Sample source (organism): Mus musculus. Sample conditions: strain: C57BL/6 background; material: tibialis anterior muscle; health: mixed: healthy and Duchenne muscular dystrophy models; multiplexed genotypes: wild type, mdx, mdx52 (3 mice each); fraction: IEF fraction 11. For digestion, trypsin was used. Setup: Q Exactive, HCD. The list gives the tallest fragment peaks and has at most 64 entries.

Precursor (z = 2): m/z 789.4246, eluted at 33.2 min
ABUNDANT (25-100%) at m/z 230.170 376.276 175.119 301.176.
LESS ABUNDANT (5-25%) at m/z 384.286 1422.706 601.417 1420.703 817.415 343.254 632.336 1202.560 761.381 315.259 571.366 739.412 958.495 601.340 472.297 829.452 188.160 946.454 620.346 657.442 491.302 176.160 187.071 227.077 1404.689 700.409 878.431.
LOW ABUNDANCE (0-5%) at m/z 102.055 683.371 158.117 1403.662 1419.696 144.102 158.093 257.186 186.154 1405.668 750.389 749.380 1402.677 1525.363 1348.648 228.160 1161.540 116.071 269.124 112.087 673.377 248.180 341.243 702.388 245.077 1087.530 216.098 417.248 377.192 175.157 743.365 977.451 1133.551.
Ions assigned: 376.276: y_1 +K(+229.16), 491.302: y_2 +D, 620.346: y_3 +E, 749.380: y_4 +E, 878.431: y_5 +E, 343.254: b_1 +(+229.16)-L, 571.366: b_2 +K(+100.02), 700.409: b_3 +E, 829.452: b_4 +E, 958.495: b_5 +E, 1087.530: b_6 +E, 1202.560: b_7 +D, 315.259: a_1, 102.055: immonium E, 230.170: tag ion
Top hit: (+229.16)-LK(+100.02)EEEEDK(+229.16) 90%
Elemental formula: C62[13C]8H114N12[15N]2O26 | Theoretical neutral mass: 1576.8238 Da | Mass error: +6.9 ppm | Bond coverage: 7 of 7